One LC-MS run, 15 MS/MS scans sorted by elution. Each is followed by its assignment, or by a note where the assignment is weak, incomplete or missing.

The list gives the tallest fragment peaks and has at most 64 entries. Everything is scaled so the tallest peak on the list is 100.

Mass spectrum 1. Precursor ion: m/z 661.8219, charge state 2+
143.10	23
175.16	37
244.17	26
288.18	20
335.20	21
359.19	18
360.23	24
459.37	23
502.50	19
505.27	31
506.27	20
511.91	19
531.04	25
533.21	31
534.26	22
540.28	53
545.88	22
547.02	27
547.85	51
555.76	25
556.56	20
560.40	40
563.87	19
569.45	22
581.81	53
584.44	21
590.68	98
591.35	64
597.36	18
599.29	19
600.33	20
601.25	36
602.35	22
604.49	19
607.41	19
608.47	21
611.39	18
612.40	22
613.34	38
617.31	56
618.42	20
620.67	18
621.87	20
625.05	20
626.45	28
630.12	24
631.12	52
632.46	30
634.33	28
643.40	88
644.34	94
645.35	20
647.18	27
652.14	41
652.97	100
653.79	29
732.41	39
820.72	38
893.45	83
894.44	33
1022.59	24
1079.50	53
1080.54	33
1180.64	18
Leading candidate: no confident match

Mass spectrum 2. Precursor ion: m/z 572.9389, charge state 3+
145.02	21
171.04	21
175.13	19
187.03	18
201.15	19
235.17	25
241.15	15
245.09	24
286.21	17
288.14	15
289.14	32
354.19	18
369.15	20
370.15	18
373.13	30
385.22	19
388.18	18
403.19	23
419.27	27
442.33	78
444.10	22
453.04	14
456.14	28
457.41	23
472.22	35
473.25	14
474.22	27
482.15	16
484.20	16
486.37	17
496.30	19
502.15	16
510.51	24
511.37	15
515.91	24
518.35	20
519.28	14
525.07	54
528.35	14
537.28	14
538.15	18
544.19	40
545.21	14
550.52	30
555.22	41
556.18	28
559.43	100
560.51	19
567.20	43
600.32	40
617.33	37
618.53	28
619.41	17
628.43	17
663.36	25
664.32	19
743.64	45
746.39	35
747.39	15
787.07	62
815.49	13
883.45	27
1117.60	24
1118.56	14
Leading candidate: SGSC[+57.0215]AHPHHQ[+0.9840]VVPFR, 98%
Molecular formula: C74H109N25O21S | Calculated monoisotopic mass: 1715.7951 Da | Matched intensity: 46% | Taxon: Homo sapiens
Peaks accounted for: 145.02 = b2; 175.13 = y1; 419.27 = y3; 442.33 = y7 2+; 486.37 = b9 2+; 518.35 = y4; 525.07 = y13 3+; 544.19 = y14 3+; 559.43 = y9 2+; 567.20 = prec-H2O 3+; 600.32 = b11 2+ or b6; 617.33 = y5; 663.36 = y11 2+; 743.64 = y12 2+; 746.39 = y6; 747.39 = y6 13C; 787.07 = y13 2+; 815.49 = y14 2+; 883.45 = y7; 1117.60 = y9; 1118.56 = y9 13C

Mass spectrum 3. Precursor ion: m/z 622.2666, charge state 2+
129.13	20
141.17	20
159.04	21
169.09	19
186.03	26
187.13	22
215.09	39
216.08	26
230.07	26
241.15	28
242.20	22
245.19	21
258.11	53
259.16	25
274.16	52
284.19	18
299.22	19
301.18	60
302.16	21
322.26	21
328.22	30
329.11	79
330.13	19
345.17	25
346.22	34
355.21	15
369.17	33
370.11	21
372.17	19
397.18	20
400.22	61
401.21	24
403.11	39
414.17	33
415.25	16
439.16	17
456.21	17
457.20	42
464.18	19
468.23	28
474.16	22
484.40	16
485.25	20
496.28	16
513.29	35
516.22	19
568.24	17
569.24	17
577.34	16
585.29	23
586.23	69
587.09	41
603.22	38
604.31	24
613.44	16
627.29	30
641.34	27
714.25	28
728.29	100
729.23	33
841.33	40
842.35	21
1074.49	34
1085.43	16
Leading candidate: TGDEITYQ[+0.9840]C[+57.0215]R, 99%
Molecular formula: C50H78N14O21S | Calculated monoisotopic mass: 1242.5187 Da | Matched intensity: 22% | Taxon: Homo sapiens
Peaks accounted for: 159.04 = b2; 274.16 = b3; 403.11 = b4; 464.18 = y3; 516.22 = b5; 613.44 = prec-H2O 2+; 627.29 = y4; 728.29 = y5; 729.23 = y5 13C; 841.33 = y6; 842.35 = y6 13C; 1085.43 = y8

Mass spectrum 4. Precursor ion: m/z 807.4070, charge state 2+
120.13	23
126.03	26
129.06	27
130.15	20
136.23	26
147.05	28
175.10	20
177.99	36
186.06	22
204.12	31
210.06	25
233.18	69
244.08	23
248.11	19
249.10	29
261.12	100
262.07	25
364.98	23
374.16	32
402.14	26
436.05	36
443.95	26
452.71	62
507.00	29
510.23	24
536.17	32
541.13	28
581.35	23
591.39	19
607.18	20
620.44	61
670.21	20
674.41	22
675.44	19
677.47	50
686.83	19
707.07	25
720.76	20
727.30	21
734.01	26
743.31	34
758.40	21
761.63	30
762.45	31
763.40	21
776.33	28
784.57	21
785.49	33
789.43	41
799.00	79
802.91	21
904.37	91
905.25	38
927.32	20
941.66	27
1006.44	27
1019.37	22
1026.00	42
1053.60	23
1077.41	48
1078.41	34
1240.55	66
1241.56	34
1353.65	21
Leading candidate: FLIYAQ[+0.9840]DKETQEK, 50% or FLIYAQDKETQ[+0.9840]EK, 45%
Taxon: Homo sapiens
Peaks accounted for (first sequence): 129.06 = y1-H2O; 136.23 = imm. Y; 147.05 = y1; 233.18 = a2; 261.12 = b2; 374.16 = b3; 677.47 = y11 2+; 734.01 = y12 2+; 762.45 = y6; 1006.44 = y8; 1077.41 = y9; 1078.41 = y9 13C; 1240.55 = y10; 1241.56 = y10 13C; 1353.65 = y11

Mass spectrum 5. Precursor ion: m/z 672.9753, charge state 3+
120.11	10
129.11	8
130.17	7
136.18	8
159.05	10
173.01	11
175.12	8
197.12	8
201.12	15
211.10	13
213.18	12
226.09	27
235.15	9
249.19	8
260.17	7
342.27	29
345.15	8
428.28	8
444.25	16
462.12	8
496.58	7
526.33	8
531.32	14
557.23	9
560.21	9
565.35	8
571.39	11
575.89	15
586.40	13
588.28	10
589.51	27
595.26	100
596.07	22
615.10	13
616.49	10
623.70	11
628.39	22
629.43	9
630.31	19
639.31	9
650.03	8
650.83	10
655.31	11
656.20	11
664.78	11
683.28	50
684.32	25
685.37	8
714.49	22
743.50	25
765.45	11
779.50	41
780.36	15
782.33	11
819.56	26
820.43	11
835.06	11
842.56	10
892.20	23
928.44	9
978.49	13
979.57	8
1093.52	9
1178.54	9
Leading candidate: MCPQLQQYEMHGPEGLR, 99%
Molecular formula: C85H133N25O26S3 | Calculated monoisotopic mass: 2015.9016 Da | Matched intensity: 33% | Taxon: Homo sapiens
Peaks accounted for: 136.18 = imm. Y; 175.12 = y1; 235.15 = b2; 345.15 = y3; 496.58 = b8 2+; 571.39 = y5; 595.26 = y10 2+ or y15 3+; 628.39 = y6; 629.43 = y6 13C; 650.03 = y11-H2O 2+; 683.28 = b6-H2O; 765.45 = y7; 779.50 = y13 2+; 892.20 = y15 2+

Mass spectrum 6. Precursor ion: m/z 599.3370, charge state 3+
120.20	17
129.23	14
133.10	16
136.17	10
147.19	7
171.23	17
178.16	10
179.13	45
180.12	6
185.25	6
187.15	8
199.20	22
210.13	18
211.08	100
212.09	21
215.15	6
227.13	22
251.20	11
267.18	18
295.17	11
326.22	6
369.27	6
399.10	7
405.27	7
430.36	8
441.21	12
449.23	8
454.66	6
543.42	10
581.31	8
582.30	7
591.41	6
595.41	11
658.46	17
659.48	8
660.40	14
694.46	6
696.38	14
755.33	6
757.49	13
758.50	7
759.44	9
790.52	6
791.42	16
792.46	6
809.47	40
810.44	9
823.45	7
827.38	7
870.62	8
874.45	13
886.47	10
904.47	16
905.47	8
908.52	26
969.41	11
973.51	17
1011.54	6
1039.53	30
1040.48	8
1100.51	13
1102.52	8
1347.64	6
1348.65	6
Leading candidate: VVLHPNYSQ[+0.9840]VDIGLIK, 99%
Molecular formula: C83H134N20O24 | Calculated monoisotopic mass: 1794.9880 Da | Matched intensity: 28% | Taxon: Homo sapiens
Peaks accounted for: 136.17 = imm. Y; 147.19 = y1; 171.23 = a2; 187.15 = y3 2+; 199.20 = b2; 430.36 = y4; 449.23 = b4; 543.42 = y5; 658.46 = y6; 659.48 = y6 13C; 660.40 = b6; 757.49 = y7; 758.50 = y7 13C; 790.52 = y14-H2O 2+; 823.45 = b7; 886.47 = y8; 973.51 = y9; 1039.53 = b9; 1040.48 = b9 13C; 1347.64 = y12; 1348.65 = y12 13C

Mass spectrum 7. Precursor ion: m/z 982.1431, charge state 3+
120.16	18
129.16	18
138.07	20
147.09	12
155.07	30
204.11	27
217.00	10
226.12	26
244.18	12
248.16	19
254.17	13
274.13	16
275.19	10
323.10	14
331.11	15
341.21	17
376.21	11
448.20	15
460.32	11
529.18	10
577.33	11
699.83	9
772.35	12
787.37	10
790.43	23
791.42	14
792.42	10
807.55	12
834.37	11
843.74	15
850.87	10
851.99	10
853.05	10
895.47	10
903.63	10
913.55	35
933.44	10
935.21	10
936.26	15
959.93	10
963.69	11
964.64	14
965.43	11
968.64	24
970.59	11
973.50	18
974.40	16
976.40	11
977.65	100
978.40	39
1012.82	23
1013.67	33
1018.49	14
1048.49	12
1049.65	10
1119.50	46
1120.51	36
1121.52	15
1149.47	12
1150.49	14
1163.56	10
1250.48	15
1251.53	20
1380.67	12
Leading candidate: KLSENTDFLAPGVSSFTDSNQ[+0.9840]QESITK, 55% or KLSENTDFLAPGVSSFTDSNQQ[+0.9840]ESITK, 30%
Taxon: Homo sapiens
Peaks accounted for (first sequence): 120.16 = imm. F; 147.09 = y1; 248.16 = y2; 448.20 = y4; 577.33 = y5; 699.83 = y12 2+; 834.37 = y7; 913.55 = y17 2+; 935.21 = b8; 976.40 = prec-H2O 3+; 1018.49 = y9-NH3; 1048.49 = b9; 1049.65 = b9 13C; 1119.50 = b10; 1150.49 = y10; 1251.53 = y11; 1380.67 = y12-H2O

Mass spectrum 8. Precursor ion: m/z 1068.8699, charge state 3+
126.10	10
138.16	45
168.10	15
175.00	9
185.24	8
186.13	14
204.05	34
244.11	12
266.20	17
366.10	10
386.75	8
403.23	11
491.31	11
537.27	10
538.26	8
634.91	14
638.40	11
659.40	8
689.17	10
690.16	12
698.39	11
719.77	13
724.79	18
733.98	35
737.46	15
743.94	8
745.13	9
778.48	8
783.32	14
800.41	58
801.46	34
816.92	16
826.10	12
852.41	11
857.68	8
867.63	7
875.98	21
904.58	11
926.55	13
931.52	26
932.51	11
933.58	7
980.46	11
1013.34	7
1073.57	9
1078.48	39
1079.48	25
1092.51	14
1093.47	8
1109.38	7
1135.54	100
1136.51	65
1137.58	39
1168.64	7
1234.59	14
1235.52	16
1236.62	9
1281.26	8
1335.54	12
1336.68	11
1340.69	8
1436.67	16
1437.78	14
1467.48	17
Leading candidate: HQGTITVN[+0.9840]EEGTQATTVTTVGFMPLSTQVR, 40% or HQGTITVNEEGTQATTVTTVGFMPLSTQVR via the M+1 peak, 40% or HQGTITVNEEGTQ[+0.9840]ATTVTTVGFMPLSTQVR, 5%
Taxon: Homo sapiens
Peaks accounted for (first sequence): 175.00 = y1; 266.20 = b2; 491.31 = b9 2+; 537.27 = b5; 634.91 = b12 2+; 638.40 = b6; 737.46 = b7; 783.32 = y7-NH3; 800.41 = y7; 801.46 = y7 13C; 852.41 = b8; 875.98 = b17-H2O 2+; 926.55 = b18-H2O 2+; 931.52 = y8; 932.51 = y8 13C; 1078.48 = y9; 1079.48 = y9 13C; 1092.51 = b10-H2O; 1135.54 = y10; 1136.51 = y10 13C; 1234.59 = y11 or y23 2+; 1335.54 = y12; 1336.68 = y12 13C; 1436.67 = y13; 1437.78 = y13 13C; 1467.48 = b14

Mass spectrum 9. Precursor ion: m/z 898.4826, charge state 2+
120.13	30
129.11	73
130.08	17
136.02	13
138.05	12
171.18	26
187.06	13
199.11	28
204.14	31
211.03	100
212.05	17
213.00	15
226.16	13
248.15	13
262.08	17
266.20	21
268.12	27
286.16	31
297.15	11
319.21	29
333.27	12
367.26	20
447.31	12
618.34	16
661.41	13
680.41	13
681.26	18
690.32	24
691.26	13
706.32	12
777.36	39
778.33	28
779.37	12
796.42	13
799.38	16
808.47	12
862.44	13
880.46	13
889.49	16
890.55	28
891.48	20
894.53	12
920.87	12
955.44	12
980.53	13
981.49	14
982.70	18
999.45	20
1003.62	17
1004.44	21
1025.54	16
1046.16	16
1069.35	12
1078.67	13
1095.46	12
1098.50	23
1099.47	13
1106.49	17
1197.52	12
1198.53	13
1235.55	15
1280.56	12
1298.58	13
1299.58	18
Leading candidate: VVSVLTVVHQ[+0.9840]DWLN[+0.9840]GK, 95%
Molecular formula: C82H130N20O25 | Calculated monoisotopic mass: 1794.9516 Da | Matched intensity: 36% | Taxon: Homo sapiens
Peaks accounted for: 129.11 = y1-H2O; 171.18 = a2; 187.06 = y2-NH3; 199.11 = b2; 204.14 = y2; 268.12 = b3-H2O; 286.16 = b3; 319.21 = y3; 367.26 = b4-H2O; 618.34 = y5; 680.41 = b7-H2O; 706.32 = y12 2+; 799.38 = y14 2+; 862.44 = y7; 889.49 = prec-H2O 2+; 999.45 = y8; 1098.50 = y9; 1099.47 = y9 13C; 1197.52 = y10; 1298.58 = y11

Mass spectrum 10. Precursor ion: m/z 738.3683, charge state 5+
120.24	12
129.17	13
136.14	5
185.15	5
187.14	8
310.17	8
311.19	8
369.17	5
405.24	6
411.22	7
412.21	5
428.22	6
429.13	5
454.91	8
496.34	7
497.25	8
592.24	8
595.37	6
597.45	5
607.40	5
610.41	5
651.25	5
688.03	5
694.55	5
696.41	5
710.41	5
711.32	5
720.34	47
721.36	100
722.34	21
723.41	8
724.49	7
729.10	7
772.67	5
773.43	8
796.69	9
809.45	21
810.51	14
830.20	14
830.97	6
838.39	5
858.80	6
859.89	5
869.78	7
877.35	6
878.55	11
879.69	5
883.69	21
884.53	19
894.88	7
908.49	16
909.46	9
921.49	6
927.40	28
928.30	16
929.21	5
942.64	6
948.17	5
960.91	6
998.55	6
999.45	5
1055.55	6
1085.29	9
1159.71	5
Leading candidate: LVRPEVDVMC[+57.0215]TAFHDN[+0.9840]EETFLKKYLYEIAR, 60% or LVRPEVDVMC[+57.0215]TAFHDNEETFLKKYLYEIAR via the M+1 peak, 10%
Peaks accounted for (first sequence): 120.24 = imm. F; 136.14 = imm. Y; 369.17 = b3; 405.24 = b7 2+; 454.91 = b8 2+; 592.24 = y9 2+; 595.37 = b5; 651.25 = y5; 694.55 = b6; 773.43 = y18 3+ or y12 2+; 796.69 = y19 3+; 809.45 = b7; 810.51 = b7 13C; 878.55 = b22 3+; 883.69 = y21 3+; 908.49 = b8; 909.46 = b8 13C; 927.40 = y7; 928.30 = y7 13C; 1055.55 = y8; 1085.29 = y17 2+

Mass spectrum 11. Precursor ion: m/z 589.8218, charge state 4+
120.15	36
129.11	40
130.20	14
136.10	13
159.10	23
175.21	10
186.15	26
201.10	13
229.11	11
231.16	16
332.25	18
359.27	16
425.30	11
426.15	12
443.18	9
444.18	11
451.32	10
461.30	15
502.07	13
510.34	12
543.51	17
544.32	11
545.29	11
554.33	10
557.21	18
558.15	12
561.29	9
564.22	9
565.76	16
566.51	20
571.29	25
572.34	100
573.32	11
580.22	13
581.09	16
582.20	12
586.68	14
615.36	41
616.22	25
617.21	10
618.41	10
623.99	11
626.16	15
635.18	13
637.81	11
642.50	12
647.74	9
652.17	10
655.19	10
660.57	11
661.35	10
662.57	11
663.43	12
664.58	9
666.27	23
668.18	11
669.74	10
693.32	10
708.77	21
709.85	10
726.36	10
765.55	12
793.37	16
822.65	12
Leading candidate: LDLQEINNWVQAQMKGKLAR via the M+1 peak, 98%
Molecular formula: C103H171N31O30S | Calculated monoisotopic mass: 2354.2529 Da | Matched intensity: 15% | Taxon: Homo sapiens
Peaks accounted for: 159.10 = imm. W; 175.21 = y1; 201.10 = a2; 229.11 = b2; 359.27 = y3; 565.76 = y10 2+; 615.36 = y11 2+; 765.55 = y13 2+; 822.65 = y14 2+

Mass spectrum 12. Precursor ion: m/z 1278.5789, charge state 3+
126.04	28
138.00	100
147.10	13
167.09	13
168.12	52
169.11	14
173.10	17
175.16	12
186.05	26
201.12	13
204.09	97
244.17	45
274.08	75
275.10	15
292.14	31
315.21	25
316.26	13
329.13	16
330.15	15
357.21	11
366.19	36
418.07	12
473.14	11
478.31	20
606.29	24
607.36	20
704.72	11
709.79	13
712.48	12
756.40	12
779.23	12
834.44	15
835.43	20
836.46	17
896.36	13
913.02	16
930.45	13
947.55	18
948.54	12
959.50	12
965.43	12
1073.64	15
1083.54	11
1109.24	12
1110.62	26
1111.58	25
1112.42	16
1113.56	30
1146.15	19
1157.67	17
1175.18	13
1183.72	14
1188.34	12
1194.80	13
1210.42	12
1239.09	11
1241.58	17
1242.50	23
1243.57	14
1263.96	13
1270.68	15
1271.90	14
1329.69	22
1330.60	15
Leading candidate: SIQYTDAGEYIC[+57.0215]TASNTIGQDSQSMYLEVQ[+0.9840]YAPK via the M+1 peak, 80%
Peaks accounted for: 147.10 = y1; 173.10 = a2; 201.12 = b2; 244.17 = y2; 315.21 = y3; 329.13 = b3; 478.31 = y4; 607.36 = y5; 779.23 = b7; 835.43 = y7; 948.54 = y8; 965.43 = b9; 1111.58 = y9; 1112.42 = y9 13C; 1241.58 = b11; 1242.50 = y10; 1243.57 = y10 13C; 1329.69 = y11; 1330.60 = y11 13C

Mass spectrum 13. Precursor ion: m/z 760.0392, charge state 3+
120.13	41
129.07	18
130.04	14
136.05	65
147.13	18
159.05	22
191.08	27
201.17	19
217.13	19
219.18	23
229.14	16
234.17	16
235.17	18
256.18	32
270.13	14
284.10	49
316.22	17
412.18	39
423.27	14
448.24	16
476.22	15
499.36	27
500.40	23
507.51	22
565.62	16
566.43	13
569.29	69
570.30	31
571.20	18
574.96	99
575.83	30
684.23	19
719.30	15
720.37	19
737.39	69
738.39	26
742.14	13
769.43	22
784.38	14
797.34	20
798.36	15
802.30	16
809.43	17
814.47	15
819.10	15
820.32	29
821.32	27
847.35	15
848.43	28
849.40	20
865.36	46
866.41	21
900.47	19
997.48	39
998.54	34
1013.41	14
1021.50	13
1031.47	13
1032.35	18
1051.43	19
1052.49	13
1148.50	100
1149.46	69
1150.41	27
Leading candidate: AFCSFQIYAVPWQGTMTLSK, 99%
Molecular formula: C106H156N24O28S2 | Calculated monoisotopic mass: 2277.0962 Da | Matched intensity: 52% | Taxon: Homo sapiens
Peaks accounted for: 120.13 = imm. F; 129.07 = y1-H2O; 136.05 = imm. Y; 147.13 = y1; 159.05 = imm. W; 191.08 = a2; 201.17 = b2-H2O; 217.13 = y2-NH3; 219.18 = b2; 234.17 = y2; 448.24 = y4; 574.96 = y10 2+; 684.23 = b6; 719.30 = y7-H2O; 720.37 = y7-NH3; 737.39 = y7; 738.39 = y7 13C; 797.34 = b7; 847.35 = y8-H2O; 848.43 = y8-NH3; 865.36 = y8; 866.41 = y8 13C; 1013.41 = b9-H2O; 1031.47 = b9; 1051.43 = y9; 1052.49 = y9 13C; 1148.50 = y10; 1149.46 = y10 13C

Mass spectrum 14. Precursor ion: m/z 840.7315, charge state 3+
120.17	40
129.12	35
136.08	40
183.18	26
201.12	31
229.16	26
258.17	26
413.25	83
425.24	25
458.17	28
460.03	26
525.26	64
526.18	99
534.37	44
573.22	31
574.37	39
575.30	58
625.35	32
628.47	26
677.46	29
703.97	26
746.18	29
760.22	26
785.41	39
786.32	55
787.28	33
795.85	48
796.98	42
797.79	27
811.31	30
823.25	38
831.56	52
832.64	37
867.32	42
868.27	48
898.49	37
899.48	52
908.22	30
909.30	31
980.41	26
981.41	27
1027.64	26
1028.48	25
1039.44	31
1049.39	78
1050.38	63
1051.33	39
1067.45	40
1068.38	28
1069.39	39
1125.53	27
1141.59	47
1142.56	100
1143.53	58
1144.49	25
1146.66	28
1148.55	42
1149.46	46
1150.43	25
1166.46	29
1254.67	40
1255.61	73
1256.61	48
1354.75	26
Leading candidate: MPC[+57.0215]AEDYLSVVLN[+0.9840]Q[+0.9840]LC[+57.0215]VLHEK, 85%
Molecular formula: C109H174N26O36S3 | Calculated monoisotopic mass: 2519.1746 Da | Matched intensity: 48% | Taxon: Homo sapiens
Peaks accounted for: 129.12 = y1-H2O; 136.08 = imm. Y; 201.12 = a2; 229.16 = b2; 258.17 = y2-H2O; 413.25 = y3; 526.18 = y4; 625.35 = y5; 628.47 = y10 2+; 785.41 = y6; 867.32 = b7; 868.27 = b15 2+; 898.49 = y7; 909.30 = y15 2+; 980.41 = b8; 1027.64 = y8; 1049.39 = b9-H2O; 1050.38 = b9-H2O 13C; 1067.45 = b9; 1068.38 = b9 13C; 1125.53 = y9-NH3; 1142.56 = y9; 1143.53 = y9 13C; 1146.66 = y19 2+; 1166.46 = b10; 1255.61 = y10; 1256.61 = y10 13C; 1354.75 = y11

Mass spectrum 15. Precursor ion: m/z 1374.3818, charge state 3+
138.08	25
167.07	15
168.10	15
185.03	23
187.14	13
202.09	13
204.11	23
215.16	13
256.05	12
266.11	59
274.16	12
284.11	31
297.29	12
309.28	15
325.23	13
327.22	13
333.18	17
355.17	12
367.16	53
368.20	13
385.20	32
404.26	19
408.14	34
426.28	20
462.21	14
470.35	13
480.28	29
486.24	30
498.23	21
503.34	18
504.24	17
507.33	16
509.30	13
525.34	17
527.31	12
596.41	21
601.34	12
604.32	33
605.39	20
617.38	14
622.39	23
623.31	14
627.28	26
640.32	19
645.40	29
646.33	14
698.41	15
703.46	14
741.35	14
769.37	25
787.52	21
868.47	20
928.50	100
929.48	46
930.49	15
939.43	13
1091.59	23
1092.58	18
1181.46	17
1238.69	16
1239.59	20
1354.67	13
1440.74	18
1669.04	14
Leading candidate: AAPSVTLFPPSSEELQANKATLVCLISDFYPGAVTVAWK, 90%
Molecular formula: C190H294N44O56S | Calculated monoisotopic mass: 4120.1231 Da | Matched intensity: 41%
Peaks accounted for: 167.07 = y2 2+; 327.22 = b4; 333.18 = y2; 404.26 = y3; 408.14 = b5-H2O; 426.28 = b5; 486.24 = y4-NH3; 503.34 = y4; 509.30 = b6-H2O; 527.31 = b6; 604.32 = y5; 622.39 = b7-H2O; 640.32 = b7; 703.46 = y6; 769.37 = b8-H2O; 787.52 = b8; 928.50 = y9; 929.48 = y9 13C; 1091.59 = y10; 1092.58 = y10 13C; 1238.69 = y11; 1354.67 = y25 2+; 1440.74 = y13

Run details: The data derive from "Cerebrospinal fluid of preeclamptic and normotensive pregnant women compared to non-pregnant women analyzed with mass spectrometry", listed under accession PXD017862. This one is from Homo sapiens. CSF (1 mL) taken before anesthetic administration, centrifuged within one hour, stored at -80 °C; label-free LC-MS/MS on an Orbitrap Fusion Lumos. Conditions of this sample: material: cerebrospinal fluid; clinical group: non-pregnant. The proteins underwent trypsin digestion. Peptides were fragmented with HCD and the spectra were recorded on Orbitrap Fusion Lumos. Fragment m/z values are accurate only to about 0.5.